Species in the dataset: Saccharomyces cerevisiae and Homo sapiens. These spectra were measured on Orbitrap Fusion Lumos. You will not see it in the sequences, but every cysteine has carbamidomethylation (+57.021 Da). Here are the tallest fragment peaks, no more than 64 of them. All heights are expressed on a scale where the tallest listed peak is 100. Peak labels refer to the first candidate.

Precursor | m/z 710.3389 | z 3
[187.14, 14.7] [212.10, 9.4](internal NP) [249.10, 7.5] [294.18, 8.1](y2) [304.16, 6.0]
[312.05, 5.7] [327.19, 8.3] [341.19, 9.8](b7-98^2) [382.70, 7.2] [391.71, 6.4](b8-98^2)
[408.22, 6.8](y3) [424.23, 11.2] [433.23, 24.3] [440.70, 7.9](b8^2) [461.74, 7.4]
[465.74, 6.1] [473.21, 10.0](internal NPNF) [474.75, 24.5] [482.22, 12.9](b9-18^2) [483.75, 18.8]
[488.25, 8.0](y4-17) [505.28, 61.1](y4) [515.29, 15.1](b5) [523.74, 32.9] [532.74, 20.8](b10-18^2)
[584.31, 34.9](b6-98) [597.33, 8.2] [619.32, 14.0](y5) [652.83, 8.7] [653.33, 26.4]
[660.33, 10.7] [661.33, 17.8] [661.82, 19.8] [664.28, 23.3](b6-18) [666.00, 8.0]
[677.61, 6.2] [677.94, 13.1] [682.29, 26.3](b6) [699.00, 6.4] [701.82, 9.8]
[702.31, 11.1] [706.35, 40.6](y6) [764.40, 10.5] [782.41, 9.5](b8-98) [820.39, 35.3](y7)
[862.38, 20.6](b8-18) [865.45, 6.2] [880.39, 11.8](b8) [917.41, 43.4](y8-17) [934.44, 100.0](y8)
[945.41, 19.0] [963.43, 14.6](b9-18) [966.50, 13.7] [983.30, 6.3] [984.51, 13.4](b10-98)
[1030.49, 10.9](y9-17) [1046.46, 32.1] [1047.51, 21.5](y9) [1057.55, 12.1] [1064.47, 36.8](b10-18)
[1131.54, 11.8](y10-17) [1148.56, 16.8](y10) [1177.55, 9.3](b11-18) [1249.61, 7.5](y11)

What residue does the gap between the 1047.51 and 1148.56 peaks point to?
Taking the difference yields 101.05, in agreement with threonine (T), residue mass 101.05.

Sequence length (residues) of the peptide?
19 amino acid residues.

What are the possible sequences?
- RGSTIS(ph)PTTTINNSNPNFK (prob. 90%)
- RGS(ph)TISPTTTINNSNPNFK (prob. 5%)
Too few site-determining ions to place the modification firmly.

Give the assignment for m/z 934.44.
Identity of m/z 934.44: y8 - the last 8 residues (NNSNPNFK), charge 1+.